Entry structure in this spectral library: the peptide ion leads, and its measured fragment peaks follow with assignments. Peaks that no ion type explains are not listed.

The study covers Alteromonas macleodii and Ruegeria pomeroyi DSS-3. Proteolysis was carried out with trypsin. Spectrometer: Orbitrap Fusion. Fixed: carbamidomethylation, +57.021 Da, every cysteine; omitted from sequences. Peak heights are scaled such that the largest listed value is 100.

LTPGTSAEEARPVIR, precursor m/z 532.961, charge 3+
155.081;15 = internal PG
159.077;5 = internal GT
175.119;25 = y1
187.144;27 = a2
215.139;19 = b2
256.129;6 = internal TPG
356.234;23 = y6^2+
420.757;6 = y7^2+
461.584;42 = y13^3+
484.324;14 = y4
485.273;4 = y8^2+
520.796;9 = y9^2+
564.311;24 = y10^2+
614.835;34 = y11^2+
634.342;14 = y12-H2O^2+
643.346;100 = y12^2+
683.362;9 = y13-NH3^2+
691.872;97 = y13^2+
P(correct): 99%

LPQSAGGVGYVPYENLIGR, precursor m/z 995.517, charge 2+
175.119;39 = y1
183.149;18 = a2
211.144;15 = b2
285.155;22 = internal AGGV
313.150;22 = internal PQS
339.203;16 = b3
961.509;100 = y8
1060.583;21 = y9
1223.630;14 = y10
1280.661;70 = y11
1436.758;22 = y13
1493.771;47 = y14
1494.776;53 = y14 isotope
1564.806;26 = y15
1651.847;35 = y16
P(correct): 90%

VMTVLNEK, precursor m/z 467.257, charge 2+
173.128;19 = internal TV-CO
183.113;9 = internal TV-H2O
201.123;22 = internal TV
203.121;100 = a2
215.084;5 = internal MT-H2O
228.134;12 = internal LN
231.116;20 = b2
233.094;5 = internal MT
244.092;9 = internal NE
258.144;17 = y2-H2O
276.155;18 = y2
314.153;13 = b3-H2O
314.207;6 = internal TVL
332.163;7 = b3
357.176;9 = internal LNE
373.170;20 = y3-NH3
390.198;42 = y3
408.717;6 = y7-H2O^2+
428.250;6 = internal TVLN
486.257;8 = y4-NH3
503.282;51 = y4
602.350;20 = y5
703.397;70 = y6
816.427;11 = y7-H2O
834.437;18 = y7
P(correct): 99%

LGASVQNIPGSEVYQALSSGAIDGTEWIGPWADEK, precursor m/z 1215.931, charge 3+
159.092;5 = immonium W
258.145;7 = y2-H2O
276.156;11 = y2
292.129;7 = internal YQ
371.156;6 = internal PGSE
391.183;15 = y3
462.221;15 = y4
633.289;6 = internal PGSEVY
653.328;10 = b7-NH3
670.353;8 = b7
745.350;27 = y6
755.443;6 = a8
765.428;11 = b8-H2O
766.413;21 = b8-NH3
783.436;40 = b8
802.374;100 = y7
915.458;22 = y8
1101.536;23 = y9
1153.587;5 = b12
1230.578;9 = y10
1252.654;11 = b13
1388.652;16 = y12
1415.712;5 = b14
1503.675;19 = y13
1616.768;10 = y14
1744.822;9 = y16
P(correct): 99%